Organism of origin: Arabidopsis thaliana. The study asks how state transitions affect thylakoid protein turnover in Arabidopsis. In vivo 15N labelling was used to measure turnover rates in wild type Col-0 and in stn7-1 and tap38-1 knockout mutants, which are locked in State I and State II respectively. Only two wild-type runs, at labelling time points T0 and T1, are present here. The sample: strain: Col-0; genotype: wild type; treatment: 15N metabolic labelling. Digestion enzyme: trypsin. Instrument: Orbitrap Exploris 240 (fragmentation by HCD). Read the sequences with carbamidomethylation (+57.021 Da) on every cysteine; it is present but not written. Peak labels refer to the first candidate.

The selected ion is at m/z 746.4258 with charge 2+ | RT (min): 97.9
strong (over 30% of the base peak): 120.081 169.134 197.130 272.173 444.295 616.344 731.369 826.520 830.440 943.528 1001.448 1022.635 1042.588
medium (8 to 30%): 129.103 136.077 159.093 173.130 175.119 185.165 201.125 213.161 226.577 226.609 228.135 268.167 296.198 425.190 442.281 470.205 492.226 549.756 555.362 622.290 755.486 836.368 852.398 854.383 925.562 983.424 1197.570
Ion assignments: 175.119 = y1, 272.173 = y2, 442.281 = y4, 555.362 = y5, 755.486 = y7, 826.520 = y8, 1022.635 = y10, 470.205 = b4, 268.167 = PVA internal
What it could be: {"(-17.03)-QMINPVASILGIPR": "99%"}
Error: +6.1 ppm
Bonds covered: 7 of 13
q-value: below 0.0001
Observed mass: 1490.837 Da
Order not shown by the fragments: Q1-N4, P5-V6, S8-I9, G11-I12
Another precursor seems to contribute: MPTFFETFPVVLVDGDGIVR, 3+, precursor 747.05. Ions: 444.295 = y4, 616.344 = y6, 731.369 = y7, 830.440 = y8, 854.383 = b7, 943.528 = y9, 1001.448 = b8, 1042.588 = y10, 1197.570 = b10